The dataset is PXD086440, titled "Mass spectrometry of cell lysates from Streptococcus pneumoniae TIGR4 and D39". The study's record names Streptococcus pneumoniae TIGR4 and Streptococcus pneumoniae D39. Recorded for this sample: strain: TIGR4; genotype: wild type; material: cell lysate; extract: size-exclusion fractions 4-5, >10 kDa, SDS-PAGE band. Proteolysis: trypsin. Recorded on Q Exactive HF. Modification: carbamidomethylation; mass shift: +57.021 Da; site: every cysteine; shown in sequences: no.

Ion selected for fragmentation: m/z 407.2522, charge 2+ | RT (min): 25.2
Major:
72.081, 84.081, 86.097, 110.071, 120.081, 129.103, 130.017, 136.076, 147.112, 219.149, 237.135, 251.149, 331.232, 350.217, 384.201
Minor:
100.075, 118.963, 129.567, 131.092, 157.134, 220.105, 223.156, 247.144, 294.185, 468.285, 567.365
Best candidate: VFVHLAK (prob. 0.98)
Precursor mass error: -1.2 ppm; Bonds covered: 4 of 6; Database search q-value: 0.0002; Species: Streptococcus pneumoniae; Precursor neutral mass: 812.490 Da; Order not fixed by the main ion series: V1-F2, L5-A6
Fragment matches:
72.08  immonium V
84.08  immonium K-NH3
86.10  immonium L/I
110.07  immonium H
120.08  immonium F
129.10  y1-H2O
147.11  y1
219.15  a2
223.16  internal HL-CO
237.14  internal VH
247.14  b2
251.15  internal HL
331.23  y3
350.22  internal VHL
384.20  internal FVH
468.29  y4
567.37  y5